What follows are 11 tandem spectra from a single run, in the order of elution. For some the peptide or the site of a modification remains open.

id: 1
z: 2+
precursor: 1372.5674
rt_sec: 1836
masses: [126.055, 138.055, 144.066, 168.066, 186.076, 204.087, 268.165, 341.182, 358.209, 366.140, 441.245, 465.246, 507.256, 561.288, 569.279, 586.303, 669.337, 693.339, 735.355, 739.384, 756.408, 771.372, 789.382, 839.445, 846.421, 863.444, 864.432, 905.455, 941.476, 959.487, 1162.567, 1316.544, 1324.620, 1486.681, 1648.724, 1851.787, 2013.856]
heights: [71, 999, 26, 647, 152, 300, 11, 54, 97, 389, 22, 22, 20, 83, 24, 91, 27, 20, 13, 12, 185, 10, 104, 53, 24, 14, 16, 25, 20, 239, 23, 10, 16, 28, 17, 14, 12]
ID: GIPMPN(HexNAc5Hex6)K, probability 90%
Modified residues: an N-glycan of composition HexNAc5Hex6 on N6
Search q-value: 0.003
Neutral mass: 2743.120 Da
Peak assignments: ox HexNAc fragment = 138.055; ox HexNAc-2H2O = 168.066; ox HexHexNAc = 366.140; ox HexNAc = 204.087; Y1 = 959.487; Y0 = 756.408; ox HexNAc-H2O = 186.076; y3 = 358.209; y5 = 586.303; y3-NH3 = 341.182; Y4 = 1486.681; ox HexNAc fragment = 144.066; y5-NH3 = 569.279; Y2 = 1162.567; Y5 = 1648.724; Y3 = 1324.620; b3 = 268.165

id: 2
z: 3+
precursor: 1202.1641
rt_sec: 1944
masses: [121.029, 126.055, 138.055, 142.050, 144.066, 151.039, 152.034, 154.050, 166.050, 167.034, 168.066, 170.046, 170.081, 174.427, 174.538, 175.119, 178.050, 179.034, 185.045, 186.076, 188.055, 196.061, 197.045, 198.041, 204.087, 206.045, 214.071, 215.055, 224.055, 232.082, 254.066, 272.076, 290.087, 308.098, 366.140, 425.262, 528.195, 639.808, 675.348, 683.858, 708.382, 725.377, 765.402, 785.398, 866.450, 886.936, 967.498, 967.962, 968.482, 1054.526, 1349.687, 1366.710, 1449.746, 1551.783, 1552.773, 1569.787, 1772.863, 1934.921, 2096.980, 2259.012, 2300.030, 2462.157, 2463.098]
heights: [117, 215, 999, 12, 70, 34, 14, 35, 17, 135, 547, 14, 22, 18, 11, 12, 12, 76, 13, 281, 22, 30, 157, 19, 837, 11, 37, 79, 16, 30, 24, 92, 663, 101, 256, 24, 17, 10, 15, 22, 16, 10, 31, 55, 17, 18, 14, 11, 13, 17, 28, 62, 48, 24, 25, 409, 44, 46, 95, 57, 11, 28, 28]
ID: VVN(HexNAc4Hex5NeuGc2)STTGPGEHLR isolated at M+1, probability 90%
Modified residues: an N-glycan of composition HexNAc4Hex5NeuGc2 on N3
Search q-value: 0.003
Neutral mass: 3603.470 Da (M+1 peak)
Peak assignments: ox HexNAc fragment = 138.055; ox HexNAc = 204.087; ox NeuGc-H2O = 290.087; ox HexNAc-2H2O = 168.066; Y1 = 1569.787; ox HexNAc-H2O = 186.076; ox HexHexNAc = 366.140; ox NeuGc = 308.098; Y4 = 2096.980; ox HexNAc fragment = 144.066; Y0 = 1366.710; Y5 = 2259.012; Y1(2+) = 785.398; Y3 = 1934.921; Y2 = 1772.863; y7 = 765.402; y3 = 425.262; Y0(2+) = 683.858; Y2(2+) = 886.936; y8 = 866.450; y10 = 1054.526; ox Hex2HexNAc = 528.195; y6 = 708.382; y9 = 967.498; y1 = 175.119; Y3(2+) = 967.962

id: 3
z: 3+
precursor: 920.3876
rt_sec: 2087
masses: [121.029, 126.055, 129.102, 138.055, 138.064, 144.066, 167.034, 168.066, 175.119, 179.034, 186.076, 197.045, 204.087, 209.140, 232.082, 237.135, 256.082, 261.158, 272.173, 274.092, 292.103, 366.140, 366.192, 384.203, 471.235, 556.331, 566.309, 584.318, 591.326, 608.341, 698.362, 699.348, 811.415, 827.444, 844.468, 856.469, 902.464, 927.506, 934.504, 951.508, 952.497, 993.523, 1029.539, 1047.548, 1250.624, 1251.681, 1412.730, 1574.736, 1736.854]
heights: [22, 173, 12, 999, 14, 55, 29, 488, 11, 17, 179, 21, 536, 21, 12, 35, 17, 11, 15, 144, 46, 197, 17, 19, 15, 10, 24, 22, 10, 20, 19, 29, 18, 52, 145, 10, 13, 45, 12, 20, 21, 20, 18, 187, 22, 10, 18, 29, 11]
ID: HVFSLN(HexNAc4Hex5NeuAc1)K isolated at M+1, probability 90%
Modified residues: an N-glycan of composition HexNAc4Hex5NeuAc1 on N6
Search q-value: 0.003
Neutral mass: 2758.141 Da (M+1 peak)
Peak assignments: ox HexNAc fragment = 138.055; ox HexNAc = 204.087; ox HexNAc-2H2O = 168.066; ox HexHexNAc = 366.140; Y1 = 1047.548; ox HexNAc-H2O = 186.076; Y0 = 844.468; ox NeuAc-H2O = 274.092; ox HexNAc fragment = 144.066; ox NeuAc = 292.103; b2 = 237.135; Y4 = 1574.736; b5-H2O = 566.309; Y2 = 1250.624; b5 = 584.318; a2 = 209.140; y5 = 608.341; b6 = 698.362; b3 = 384.203; b3-H2O = 366.192; b4 = 471.235; y1-H2O = 129.102; y2 = 261.158

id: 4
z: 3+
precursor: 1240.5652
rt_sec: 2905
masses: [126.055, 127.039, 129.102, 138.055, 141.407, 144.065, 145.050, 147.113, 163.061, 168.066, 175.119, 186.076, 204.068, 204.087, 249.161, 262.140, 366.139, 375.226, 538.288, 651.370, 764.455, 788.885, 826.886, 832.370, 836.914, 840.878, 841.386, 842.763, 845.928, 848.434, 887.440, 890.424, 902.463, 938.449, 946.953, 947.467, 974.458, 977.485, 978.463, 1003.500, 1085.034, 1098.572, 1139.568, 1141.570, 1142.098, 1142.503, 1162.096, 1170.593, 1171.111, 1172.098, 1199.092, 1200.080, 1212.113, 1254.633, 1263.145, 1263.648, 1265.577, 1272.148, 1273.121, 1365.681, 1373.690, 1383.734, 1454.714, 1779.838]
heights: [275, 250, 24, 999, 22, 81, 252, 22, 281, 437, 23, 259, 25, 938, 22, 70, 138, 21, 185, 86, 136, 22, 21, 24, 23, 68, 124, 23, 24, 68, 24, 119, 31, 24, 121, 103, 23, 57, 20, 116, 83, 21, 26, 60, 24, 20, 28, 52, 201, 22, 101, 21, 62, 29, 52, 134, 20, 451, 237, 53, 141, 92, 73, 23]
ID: SDHVN(HexNAc2Hex6)RTEVSTNHVLIYLDK isolated at M+1, probability 90%
Modified residues: an N-glycan of composition HexNAc2Hex6 on N5
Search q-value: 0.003
Neutral mass: 3718.674 Da (M+1 peak)
Peak assignments: ox HexNAc fragment = 138.055; ox HexNAc = 204.087; Y1(2+) = 1272.148; ox HexNAc-2H2O = 168.066; ox HexNAc-H2O = 186.076; y4 = 538.288; Y2(2+) = 1373.690; ox HexHexNAc = 366.139; y6 = 764.455; y5 = 651.370; ox HexNAc fragment = 144.065; Y3(2+) = 1454.714; y2 = 262.140; Y1(3+) = 848.434; Y0(2+) = 1170.593; y1-H2O = 129.102; b15-NH3(2+) = 836.914; y1 = 147.113; b14(2+) = 788.885; y3 = 375.226

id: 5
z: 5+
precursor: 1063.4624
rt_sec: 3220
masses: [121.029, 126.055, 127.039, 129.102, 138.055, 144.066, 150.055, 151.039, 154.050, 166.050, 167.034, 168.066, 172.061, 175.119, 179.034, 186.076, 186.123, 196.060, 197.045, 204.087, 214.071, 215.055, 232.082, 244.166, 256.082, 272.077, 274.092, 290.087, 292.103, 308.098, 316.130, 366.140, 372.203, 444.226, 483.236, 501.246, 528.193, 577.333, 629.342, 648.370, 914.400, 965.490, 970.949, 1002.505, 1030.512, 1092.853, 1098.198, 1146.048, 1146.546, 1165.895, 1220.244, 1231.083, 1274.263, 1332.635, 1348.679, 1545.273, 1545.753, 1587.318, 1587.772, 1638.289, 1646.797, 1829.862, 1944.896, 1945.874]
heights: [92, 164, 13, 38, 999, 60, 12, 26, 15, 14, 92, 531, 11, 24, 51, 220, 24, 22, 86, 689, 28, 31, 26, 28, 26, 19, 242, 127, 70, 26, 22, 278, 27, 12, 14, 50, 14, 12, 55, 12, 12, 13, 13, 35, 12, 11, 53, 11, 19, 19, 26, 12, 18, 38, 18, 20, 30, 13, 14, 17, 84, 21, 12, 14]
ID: GKWEKPFEPENTKEEDFHVNATTTVR, glycosylated (about 2223 Da of glycan, composition uncertain), taking the precursor as the M+1 isotope peak, probability 90%
Neutral mass: 5312.276 Da
Peak assignments: ox HexNAc fragment = 138.055; ox HexNAc = 204.087; ox HexNAc-2H2O = 168.066; ox HexHexNAc = 366.140; ox HexNAc-H2O = 186.076; y14 = 1646.797; ox HexNAc fragment = 144.066; b5 = 629.342; Y1(3+) = 1098.198; b4 = 501.246; b8 = 1002.505; b3 = 372.203; b2 = 186.123; y1 = 175.119; int. WE = 316.130; b15 = 1829.862; Y2(3+) = 1165.895; b4-H2O = 483.236; ox Hex2HexNAc = 528.193; y21(2+) = 1231.083; y5 = 577.333; int. KWE = 444.226; y6 = 648.370; b16 = 1944.896; Y0(3+) = 1030.512

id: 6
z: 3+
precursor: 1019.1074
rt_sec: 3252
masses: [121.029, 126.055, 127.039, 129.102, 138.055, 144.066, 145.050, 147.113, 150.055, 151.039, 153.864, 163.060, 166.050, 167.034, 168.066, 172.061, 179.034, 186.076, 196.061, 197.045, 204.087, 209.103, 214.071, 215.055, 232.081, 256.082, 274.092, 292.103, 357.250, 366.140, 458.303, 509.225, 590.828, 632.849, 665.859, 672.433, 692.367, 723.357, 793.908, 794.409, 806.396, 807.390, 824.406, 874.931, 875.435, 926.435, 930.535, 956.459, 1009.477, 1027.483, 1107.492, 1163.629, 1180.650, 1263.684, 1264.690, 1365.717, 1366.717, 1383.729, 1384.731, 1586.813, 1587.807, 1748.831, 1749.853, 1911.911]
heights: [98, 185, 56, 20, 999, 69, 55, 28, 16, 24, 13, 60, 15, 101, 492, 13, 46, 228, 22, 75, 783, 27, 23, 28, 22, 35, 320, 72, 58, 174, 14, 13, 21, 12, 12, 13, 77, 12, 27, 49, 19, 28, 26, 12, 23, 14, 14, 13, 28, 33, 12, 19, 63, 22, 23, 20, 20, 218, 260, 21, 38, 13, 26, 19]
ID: HAN(HexNAc3Hex6NeuAc1)WTLTPLK isolated at M+2, probability 90%
Modified residues: an N-glycan of composition HexNAc3Hex6NeuAc1 on N3
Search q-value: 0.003
Neutral mass: 3054.300 Da (M+2 peak)
Peak assignments: ox HexNAc fragment = 138.055; ox HexNAc = 204.087; ox HexNAc-2H2O = 168.066; ox NeuAc-H2O = 274.092; Y1 13C = 1384.731; ox HexNAc-H2O = 186.076; Y1 = 1383.729; ox HexHexNAc = 366.140; Y1(2+) = 692.367; ox NeuAc = 292.103; ox HexNAc fragment = 144.066; Y0 = 1180.650; y3 = 357.250; Y2(2+) 13C = 794.409; Y2 13C = 1587.807; y1 = 147.113; Y2(2+) = 793.908; b2 = 209.103; b7 = 824.406; Y3(2+) 13C = 875.435; Y2 = 1586.813; Y0(2+) = 590.828; y1-H2O = 129.102; b7-H2O = 806.396; y4 = 458.303; y6 = 672.433; b4 = 509.225; b6 = 723.357; Y3(2+) = 874.931

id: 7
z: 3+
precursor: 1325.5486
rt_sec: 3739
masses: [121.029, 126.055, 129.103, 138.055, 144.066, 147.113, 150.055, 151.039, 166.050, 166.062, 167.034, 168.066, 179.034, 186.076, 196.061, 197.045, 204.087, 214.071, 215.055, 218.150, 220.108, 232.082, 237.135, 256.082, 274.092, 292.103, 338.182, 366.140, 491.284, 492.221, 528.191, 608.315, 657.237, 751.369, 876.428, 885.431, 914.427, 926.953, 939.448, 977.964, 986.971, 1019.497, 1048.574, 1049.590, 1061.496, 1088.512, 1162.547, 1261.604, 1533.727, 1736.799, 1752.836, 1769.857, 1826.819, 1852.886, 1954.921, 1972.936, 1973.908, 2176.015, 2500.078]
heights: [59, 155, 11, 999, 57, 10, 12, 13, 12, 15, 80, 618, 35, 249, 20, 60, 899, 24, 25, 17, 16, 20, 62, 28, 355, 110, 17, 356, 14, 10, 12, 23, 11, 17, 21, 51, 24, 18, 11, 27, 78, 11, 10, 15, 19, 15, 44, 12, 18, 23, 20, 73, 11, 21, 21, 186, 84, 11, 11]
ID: VHTGN(HexNAc4Hex5NeuAc2)VTFYMESSVAK, probability 90%
Modified residues: an N-glycan of composition HexNAc4Hex5NeuAc2 on N5
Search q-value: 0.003
Neutral mass: 3973.624 Da
Peak assignments: ox HexNAc fragment = 138.055; ox HexNAc = 204.087; ox HexNAc-2H2O = 168.066; ox HexHexNAc = 366.140; ox NeuAc-H2O = 274.092; ox HexNAc-H2O = 186.076; Y1 = 1972.936; ox NeuAc = 292.103; Y1(2+) = 986.971; Y0 = 1769.857; b2 = 237.135; ox HexNAc fragment = 144.066; Y0(2+) = 885.431; y10 = 1162.547; y8 = 914.427; b6 = 608.315; y9 = 1061.496; y14 = 1533.727; y2 = 218.150; y7 = 751.369; b3 = 338.182; Y2(2+) = 1088.512; y5 = 491.284; y11 = 1261.604; ox Hex2HexNAc = 528.191; Y2 = 2176.015; ox HexHexNAcNeuAc = 657.237; y1-H2O = 129.103; b9 = 1019.497; b5-NH3 = 492.221; y1 = 147.113

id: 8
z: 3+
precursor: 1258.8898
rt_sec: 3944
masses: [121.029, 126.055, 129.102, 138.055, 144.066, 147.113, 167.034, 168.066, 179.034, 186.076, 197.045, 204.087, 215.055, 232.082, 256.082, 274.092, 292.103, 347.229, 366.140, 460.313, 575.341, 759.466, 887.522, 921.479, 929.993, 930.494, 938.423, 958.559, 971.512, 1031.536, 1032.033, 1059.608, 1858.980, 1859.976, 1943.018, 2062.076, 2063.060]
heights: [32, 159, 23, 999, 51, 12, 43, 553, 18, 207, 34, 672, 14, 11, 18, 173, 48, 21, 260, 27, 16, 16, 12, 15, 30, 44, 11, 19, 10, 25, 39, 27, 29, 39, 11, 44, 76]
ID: GEEKEN(HexNAc4Hex5NeuAc1)LTAQALDLSLK isolated at M+2, probability 90%
Modified residues: an N-glycan of composition HexNAc4Hex5NeuAc1 on N6
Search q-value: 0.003
Neutral mass: 3773.648 Da (M+2 peak)
Peak assignments: ox HexNAc fragment = 138.055; ox HexNAc = 204.087; ox HexNAc-2H2O = 168.066; ox HexHexNAc = 366.140; ox HexNAc-H2O = 186.076; ox NeuAc-H2O = 274.092; ox HexNAc fragment = 144.066; ox NeuAc = 292.103; Y0(2+) 13C = 930.494; Y1 = 2062.076; Y0 13C = 1859.976; Y1(2+) 13C = 1032.033; Y0(2+) = 929.993; Y0 = 1858.980; y10 = 1059.608; y4 = 460.313; Y1(2+) = 1031.536; y1-H2O = 129.102; y3 = 347.229; y9 = 958.559; y5 = 575.341; y7 = 759.466; y1 = 147.113; y8 = 887.522

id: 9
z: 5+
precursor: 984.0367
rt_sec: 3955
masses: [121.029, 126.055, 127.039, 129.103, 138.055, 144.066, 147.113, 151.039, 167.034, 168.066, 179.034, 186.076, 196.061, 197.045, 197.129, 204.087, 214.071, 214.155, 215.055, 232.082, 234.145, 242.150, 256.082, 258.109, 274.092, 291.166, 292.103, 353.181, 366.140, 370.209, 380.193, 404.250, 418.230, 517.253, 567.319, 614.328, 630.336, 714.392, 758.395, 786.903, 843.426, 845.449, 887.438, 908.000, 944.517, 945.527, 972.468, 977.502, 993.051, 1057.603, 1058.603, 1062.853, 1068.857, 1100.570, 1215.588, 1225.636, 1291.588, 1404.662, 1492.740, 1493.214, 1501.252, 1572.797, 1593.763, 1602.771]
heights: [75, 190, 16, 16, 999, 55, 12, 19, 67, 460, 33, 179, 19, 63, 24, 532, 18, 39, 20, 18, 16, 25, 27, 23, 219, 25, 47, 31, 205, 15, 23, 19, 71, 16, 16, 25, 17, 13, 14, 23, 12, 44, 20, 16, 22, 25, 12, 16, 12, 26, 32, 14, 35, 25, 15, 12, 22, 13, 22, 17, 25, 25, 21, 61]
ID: ELHHLQEQN(HexNAc4Hex5NeuAc1)VSNPFLDKEEFYIGSK isolated at M+1, probability 90%
Modified residues: an N-glycan of composition HexNAc4Hex5NeuAc1 on N9
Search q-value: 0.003
Neutral mass: 4915.147 Da (M+1 peak)
Peak assignments: ox HexNAc fragment = 138.055; ox HexNAc = 204.087; ox HexNAc-2H2O = 168.066; ox NeuAc-H2O = 274.092; ox HexHexNAc = 366.140; ox HexNAc-H2O = 186.076; Y1(2+) = 1602.771; ox HexNAc fragment = 144.066; ox NeuAc = 292.103; int. LQ-CO = 214.155; Y1(3+) = 1068.857; y3 = 291.166; int. LQ = 242.150; Y0(2+) = 1501.252; y9 = 1100.570; y13 = 1572.797; int. QE = 258.109; b3 = 380.193; y13(2+) = 786.903; b7 = 887.438; y4 = 404.250; b5 = 630.336; y5 = 567.319; b4 = 517.253; y2 = 234.145; y1-H2O = 129.103; y10 = 1215.588; b6 = 758.395; y8 = 972.468; y7 = 843.426; y1 = 147.113

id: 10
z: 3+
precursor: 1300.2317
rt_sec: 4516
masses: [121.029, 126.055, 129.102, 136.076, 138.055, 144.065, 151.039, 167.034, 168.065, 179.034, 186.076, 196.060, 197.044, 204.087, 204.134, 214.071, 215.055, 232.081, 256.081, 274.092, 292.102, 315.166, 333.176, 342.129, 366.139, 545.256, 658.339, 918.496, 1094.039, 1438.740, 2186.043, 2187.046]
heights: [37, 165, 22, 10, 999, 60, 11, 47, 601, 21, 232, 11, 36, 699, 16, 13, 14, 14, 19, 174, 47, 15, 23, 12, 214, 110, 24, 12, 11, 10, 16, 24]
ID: unidentified
Neutral mass: 3897.673 Da

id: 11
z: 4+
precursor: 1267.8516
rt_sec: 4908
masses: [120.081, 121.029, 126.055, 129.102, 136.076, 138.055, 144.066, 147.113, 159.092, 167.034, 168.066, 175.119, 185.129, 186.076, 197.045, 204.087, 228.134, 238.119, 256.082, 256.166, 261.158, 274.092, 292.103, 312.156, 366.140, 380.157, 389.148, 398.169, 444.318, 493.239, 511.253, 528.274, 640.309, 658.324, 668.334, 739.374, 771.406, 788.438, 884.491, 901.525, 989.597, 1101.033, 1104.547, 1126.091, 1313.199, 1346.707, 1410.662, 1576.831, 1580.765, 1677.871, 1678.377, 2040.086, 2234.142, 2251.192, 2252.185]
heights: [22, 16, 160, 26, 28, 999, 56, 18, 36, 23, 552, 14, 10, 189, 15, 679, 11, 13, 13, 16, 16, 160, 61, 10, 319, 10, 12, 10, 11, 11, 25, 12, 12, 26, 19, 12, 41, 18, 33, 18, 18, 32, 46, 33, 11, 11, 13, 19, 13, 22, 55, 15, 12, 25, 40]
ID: no peptide assigned
Neutral mass: 5067.377 Da

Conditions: The protease here was trypsin. Spectra were acquired by HCD fragmentation; the instrument was Q Exactive.